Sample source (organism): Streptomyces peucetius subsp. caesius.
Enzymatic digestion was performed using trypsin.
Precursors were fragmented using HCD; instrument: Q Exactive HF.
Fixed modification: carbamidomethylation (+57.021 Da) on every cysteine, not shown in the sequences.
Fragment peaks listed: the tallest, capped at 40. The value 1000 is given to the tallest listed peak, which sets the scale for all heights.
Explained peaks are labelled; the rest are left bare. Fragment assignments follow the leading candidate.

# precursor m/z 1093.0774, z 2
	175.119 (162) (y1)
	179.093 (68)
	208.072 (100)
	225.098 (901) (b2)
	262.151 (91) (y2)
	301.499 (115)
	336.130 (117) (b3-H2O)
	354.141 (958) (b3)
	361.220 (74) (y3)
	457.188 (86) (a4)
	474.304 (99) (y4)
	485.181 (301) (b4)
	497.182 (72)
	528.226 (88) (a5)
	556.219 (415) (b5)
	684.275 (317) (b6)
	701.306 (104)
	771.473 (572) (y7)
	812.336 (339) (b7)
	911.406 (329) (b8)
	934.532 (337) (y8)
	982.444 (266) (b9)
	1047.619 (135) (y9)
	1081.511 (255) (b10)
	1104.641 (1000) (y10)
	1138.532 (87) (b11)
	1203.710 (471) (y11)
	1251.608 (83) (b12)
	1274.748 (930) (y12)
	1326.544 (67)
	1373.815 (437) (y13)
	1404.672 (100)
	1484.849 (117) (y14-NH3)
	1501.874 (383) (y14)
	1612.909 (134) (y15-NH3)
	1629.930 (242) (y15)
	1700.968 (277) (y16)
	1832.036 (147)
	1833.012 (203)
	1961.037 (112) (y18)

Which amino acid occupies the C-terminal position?
Arginine, symbol R.

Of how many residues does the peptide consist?
Length: 20 residues.

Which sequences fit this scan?
SHEMAQQVAVGLYPSLLVSR
Confidence in the match: confident, 99%

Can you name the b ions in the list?
b2, b3, b4, b5, b6, b7, b8, b9, b10, b11 and b12.

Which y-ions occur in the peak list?
y1, y2, y3, y4, y7, y8, y9, y10, y11, y12, y13, y14, y15, y16 and y18.